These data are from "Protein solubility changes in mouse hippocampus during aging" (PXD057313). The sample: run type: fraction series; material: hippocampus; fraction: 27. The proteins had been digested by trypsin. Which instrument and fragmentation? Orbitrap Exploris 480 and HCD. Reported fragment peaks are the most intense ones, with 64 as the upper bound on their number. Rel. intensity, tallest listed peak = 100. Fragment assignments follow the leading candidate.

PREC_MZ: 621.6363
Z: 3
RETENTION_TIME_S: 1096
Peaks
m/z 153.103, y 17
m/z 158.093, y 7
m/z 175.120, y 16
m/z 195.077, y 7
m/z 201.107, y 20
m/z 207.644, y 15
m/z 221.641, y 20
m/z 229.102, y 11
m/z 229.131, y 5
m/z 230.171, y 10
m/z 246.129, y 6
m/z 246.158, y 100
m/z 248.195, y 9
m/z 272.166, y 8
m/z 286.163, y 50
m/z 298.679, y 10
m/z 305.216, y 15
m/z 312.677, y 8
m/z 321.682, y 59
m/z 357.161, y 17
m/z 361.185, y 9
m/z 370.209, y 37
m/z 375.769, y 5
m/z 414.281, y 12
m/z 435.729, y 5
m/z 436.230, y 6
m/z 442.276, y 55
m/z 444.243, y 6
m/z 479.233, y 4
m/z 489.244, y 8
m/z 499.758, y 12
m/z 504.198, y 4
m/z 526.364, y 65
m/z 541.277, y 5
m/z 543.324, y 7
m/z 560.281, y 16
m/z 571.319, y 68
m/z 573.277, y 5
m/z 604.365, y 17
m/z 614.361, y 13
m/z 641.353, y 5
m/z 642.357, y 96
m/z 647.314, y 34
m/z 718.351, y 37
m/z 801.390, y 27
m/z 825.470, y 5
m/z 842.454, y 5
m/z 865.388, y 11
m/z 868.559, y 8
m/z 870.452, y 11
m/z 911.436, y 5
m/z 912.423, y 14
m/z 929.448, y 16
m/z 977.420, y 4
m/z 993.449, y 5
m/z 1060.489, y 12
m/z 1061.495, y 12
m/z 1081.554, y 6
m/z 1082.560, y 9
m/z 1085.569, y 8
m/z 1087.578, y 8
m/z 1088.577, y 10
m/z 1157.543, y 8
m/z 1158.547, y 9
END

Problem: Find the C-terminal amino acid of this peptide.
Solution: Residue: arginine (R).

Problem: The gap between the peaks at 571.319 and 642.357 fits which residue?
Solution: The gap is 71.038, which matches alanine (A), residue mass 71.037.

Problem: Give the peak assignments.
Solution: y(1)-NH3 158.093, y(1) 175.120, PM-CO internal 201.107, b(1)^2+ 221.641, PM internal 229.102, y(2)-NH3 229.131, y(2) 246.158, b(2)^2+ 286.163, intact tag 305.216, b(3)-H2O^2+ 312.677, b(3)^2+ 321.682, PMQ internal 357.161, y(3) 361.185, b(4)^2+ 370.209, a(1) 414.281, b(5)^2+ 435.729, b(5)^2+ isotope 436.230, b(1) 442.276, y(4) 489.244, b(6)^2+ 499.758, PMQM(+15.99) internal 504.198, a(2) 543.324, y(5) 560.281, b(2) 571.319, b(7)^2+ 573.277, a(3) 614.361, b(3) 642.357, y(6) 647.314, y(7) 718.351, y(8)-CH4SO 801.390, a(5) 842.454, y(8) 865.388, b(5) 870.452, y(9)-CH4SO 929.448, y(9) 993.449, y(10)-CH4SO 1060.489, y(10)-CH4SO isotope 1061.495, b(7)-CH4SO 1081.554, y(11)-CH4SO 1157.543, y(11)-CH4SO isotope 1158.547

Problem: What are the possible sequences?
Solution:
1. (+304.21)-HEAPMQM(+15.99)ASAQDAR (firm)